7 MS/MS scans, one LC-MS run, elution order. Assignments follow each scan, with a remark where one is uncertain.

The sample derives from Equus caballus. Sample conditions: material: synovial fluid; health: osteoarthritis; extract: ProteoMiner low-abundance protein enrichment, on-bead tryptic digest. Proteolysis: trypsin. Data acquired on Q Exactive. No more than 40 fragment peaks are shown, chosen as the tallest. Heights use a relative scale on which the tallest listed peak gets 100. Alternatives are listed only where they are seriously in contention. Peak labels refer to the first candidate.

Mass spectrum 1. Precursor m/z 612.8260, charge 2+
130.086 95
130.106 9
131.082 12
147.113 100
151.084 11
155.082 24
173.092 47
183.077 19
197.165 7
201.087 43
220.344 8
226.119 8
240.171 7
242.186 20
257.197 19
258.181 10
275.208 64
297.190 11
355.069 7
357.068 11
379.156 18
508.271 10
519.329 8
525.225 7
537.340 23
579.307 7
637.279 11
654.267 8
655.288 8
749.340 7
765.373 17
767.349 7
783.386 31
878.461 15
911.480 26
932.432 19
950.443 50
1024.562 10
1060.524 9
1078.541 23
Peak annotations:
y1-NH3	130.086
y1	147.113
a2	173.092
b2-H2O	183.077
b2	201.087
int. LK	242.186
y2-H2O	257.197
y2-NH3	258.181
y2	275.208
b5-H2O	537.340
y6-H2O	765.373
y6	783.386
y7	911.480
b8-H2O	932.432
b8	950.443
y8	1024.562
b9-H2O	1060.524
b9	1078.541
Proposed peptide: EALKLEEDKK and a sodium ion in place of a proton (+21.982 Da), position not fixed by the fragments
Estimated confidence: 90%

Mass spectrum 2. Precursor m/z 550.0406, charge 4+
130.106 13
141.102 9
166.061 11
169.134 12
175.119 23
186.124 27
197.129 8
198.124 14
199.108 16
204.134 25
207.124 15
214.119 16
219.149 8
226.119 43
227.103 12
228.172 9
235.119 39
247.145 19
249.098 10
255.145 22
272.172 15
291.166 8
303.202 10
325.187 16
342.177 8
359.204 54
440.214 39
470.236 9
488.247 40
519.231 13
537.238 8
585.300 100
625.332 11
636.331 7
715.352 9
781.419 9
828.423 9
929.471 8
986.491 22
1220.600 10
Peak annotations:
int. PV-CO	169.134
y1	175.119
a2	186.124
int. PV	197.129
int. PQ-CO	198.124
int. PE-CO	199.108
int. PH-CO	207.124
b2	214.119
int. PQ	226.119
int. PE	227.103
int. PH	235.119
y2-NH3	255.145
y2	272.172
b3-NH3	325.187
y3-NH3	342.177
y3	359.204
int. PQVD	440.214
y4-H2O	470.236
y4	488.247
y5	585.300
b7	781.419
y8	828.423
y9	929.471
y10	986.491
y12	1220.600
Proposed peptide: [Carbamidomethyl]-VGKPQVDPVPHGTGSVPESPR
Estimated confidence: 75%

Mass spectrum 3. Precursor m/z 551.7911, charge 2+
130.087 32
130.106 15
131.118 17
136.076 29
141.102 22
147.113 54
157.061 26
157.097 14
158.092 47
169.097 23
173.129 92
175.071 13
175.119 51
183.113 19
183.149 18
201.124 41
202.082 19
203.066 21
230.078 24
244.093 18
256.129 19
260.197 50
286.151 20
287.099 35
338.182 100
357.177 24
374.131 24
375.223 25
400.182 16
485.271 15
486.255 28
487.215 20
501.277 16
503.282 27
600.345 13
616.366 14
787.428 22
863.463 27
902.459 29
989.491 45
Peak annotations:
y1-NH3	130.087
y1	147.113
a2	173.129
int. SN[Deamidated]-CO	175.071
b2-H2O	183.113
b2	201.124
int. SN[Deamidated]	203.066
int. QD	244.093
y2	260.197
int. N[Deamidated]GN	287.099
int. IQD	357.177
int. SN[Deamidated]GN	374.131
y3	375.223
int. N[Deamidated]GNI	400.182
y4-H2O	485.271
y4-NH3	486.255
b5	487.215
y4	503.282
y5	616.366
y7	787.428
y8	902.459
y9	989.491
Proposed peptide: ISN[Deamidated]GNIQDLK
Estimated confidence: 98%

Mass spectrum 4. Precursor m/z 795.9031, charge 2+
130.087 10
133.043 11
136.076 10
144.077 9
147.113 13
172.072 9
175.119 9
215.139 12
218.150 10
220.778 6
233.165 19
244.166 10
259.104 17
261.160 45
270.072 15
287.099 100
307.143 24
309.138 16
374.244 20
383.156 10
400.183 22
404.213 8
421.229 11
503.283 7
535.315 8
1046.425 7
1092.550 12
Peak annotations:
y1-NH3	130.087
a1	144.077
y1	147.113
b1	172.072
y2	218.150
a2	259.104
b2-NH3	270.072
b2	287.099
b3-NH3	383.156
b3	400.183
y4	404.213
y5	503.283
y11	1092.550
Proposed peptide: [Carbamidomethyl]-NDLVSATTTQVADAK
Estimated confidence: 80%

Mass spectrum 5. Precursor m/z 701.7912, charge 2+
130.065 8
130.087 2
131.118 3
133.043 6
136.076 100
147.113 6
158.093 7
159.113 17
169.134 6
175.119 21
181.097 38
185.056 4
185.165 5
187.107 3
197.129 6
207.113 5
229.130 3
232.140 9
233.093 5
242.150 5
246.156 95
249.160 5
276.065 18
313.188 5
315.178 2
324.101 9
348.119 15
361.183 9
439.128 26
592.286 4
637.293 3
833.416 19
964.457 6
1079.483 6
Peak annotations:
immonium C(cam)	133.043
immonium Y	136.076
y1-NH3	158.093
int. PV-CO	169.134
y1	175.119
int. PV	197.129
y2-NH3	229.130
y2	246.156
int. C[Carbamidomethyl]D	276.065
b2	324.101
y3	361.183
b3	439.128
y5	637.293
y7	833.416
y8	964.457
y9	1079.483
Proposed peptide: YC[Carbamidomethyl]DMPVFEN[Deamidated]AR
Estimated confidence: 99%

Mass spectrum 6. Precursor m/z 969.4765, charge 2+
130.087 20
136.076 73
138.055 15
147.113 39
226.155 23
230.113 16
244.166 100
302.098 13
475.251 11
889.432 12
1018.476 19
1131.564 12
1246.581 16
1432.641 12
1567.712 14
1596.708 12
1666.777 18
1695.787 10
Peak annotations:
y1-NH3	130.087
immonium Y	136.076
y1	147.113
y2-H2O	226.155
y2	244.166
int. DEG	302.098
b7	889.432
b8	1018.476
b9	1131.564
b10	1246.581
b12	1432.641
Proposed peptide: [Carbamidomethyl]-RPC[Carbamidomethyl]FSALELDEGYVPK
Estimated confidence: 30%

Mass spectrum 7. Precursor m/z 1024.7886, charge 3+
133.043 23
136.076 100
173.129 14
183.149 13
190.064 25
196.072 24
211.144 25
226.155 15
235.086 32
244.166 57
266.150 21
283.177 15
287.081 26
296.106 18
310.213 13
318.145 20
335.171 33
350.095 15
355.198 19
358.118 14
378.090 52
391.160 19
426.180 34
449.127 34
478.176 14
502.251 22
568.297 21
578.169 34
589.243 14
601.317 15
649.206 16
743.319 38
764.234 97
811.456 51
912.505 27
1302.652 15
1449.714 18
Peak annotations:
immonium C(cam)	133.043
immonium Y	136.076
int. PL-CO	183.149
a1	190.064
int. PL	211.144
y2-H2O	226.155
y2	244.166
int. PPA	266.150
int. PLV	310.213
a2	350.095
y3-H2O	355.198
b2	378.090
int. FDQ	391.160
int. PPAC[Carbamidomethyl]	426.180
b3	449.127
y4	502.251
int. PLVEE	568.297
b4	578.169
int. PPAC[Carbamidomethyl]Y	589.243
y5	601.317
b5	649.206
b6	764.234
y7	811.456
y8	912.505
y11	1302.652
y12	1449.714
Proposed peptide: [Carbamidomethyl]-C[Carbamidomethyl]C[Carbamidomethyl]AEADPPAC[Carbamidomethyl]YATVFDQFTPLVEEPK
Estimated confidence: 40%